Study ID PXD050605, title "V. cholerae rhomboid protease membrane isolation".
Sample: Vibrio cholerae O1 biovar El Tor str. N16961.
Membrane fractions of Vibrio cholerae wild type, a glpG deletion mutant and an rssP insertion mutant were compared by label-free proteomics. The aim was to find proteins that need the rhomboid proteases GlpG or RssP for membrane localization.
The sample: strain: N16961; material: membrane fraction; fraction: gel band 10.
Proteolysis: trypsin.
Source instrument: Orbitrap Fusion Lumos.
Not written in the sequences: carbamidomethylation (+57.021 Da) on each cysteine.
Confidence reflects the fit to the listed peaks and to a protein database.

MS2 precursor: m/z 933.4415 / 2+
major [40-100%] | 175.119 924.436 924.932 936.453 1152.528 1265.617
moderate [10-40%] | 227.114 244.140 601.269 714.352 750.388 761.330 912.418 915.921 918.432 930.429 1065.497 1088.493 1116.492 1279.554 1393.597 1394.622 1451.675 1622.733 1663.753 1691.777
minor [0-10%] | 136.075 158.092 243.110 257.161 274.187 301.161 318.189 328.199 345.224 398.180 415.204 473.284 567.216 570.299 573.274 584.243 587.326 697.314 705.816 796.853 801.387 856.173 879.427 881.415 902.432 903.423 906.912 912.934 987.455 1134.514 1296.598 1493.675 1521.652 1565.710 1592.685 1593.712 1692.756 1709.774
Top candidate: SRGNGELSEGEYNQAVR
Confidence in the match: very high, 99%
Mods: none; Precursor error: +1.1 ppm; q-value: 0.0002; Taxon: Vibrio cholerae; Measured neutral mass: 1864.868 Da; Stretches of unproven order: S1-R2, G5-E6
Identified fragments: y1 (175.119) | y2 (274.187) | y3 (345.224) | y4 (473.284) | y5 (587.326) | y6 (750.388) | y7 (879.427) | y8 (936.453) | y9 (1065.497) | y10 (1152.528) | y11 (1265.617) | y13 (1451.675) | y14 (1565.710) | y15 (1622.733) | b2 (244.140) | b3 (301.161) | b4 (415.204) | b6 (601.269) | b7 (714.352) | b8 (801.387) | b9 (930.429) | b10 (987.455) | b11 (1116.492) | b12 (1279.554) | b13 (1393.597) | b14 (1521.652) | b14^2+ (761.330) | b15 (1592.685) | b15^2+ (796.853) | b16 (1691.777) | y1-17 (158.092) | y2-17 (257.161) | y3-17 (328.199) | y5-17 (570.299) | y8-18 (918.432) | y10-18 (1134.514) | y16-17^2+ (881.415) | b2-17 (227.114) | b4-17 (398.180) | b6-17 (584.243) | b9-18 (912.418) | a6 (573.274) | a9 (902.432) | a11 (1088.493) | p-18^2+ (924.436) | p-17^2+ (924.932) | int NQ (243.110) | immonium Y (136.075)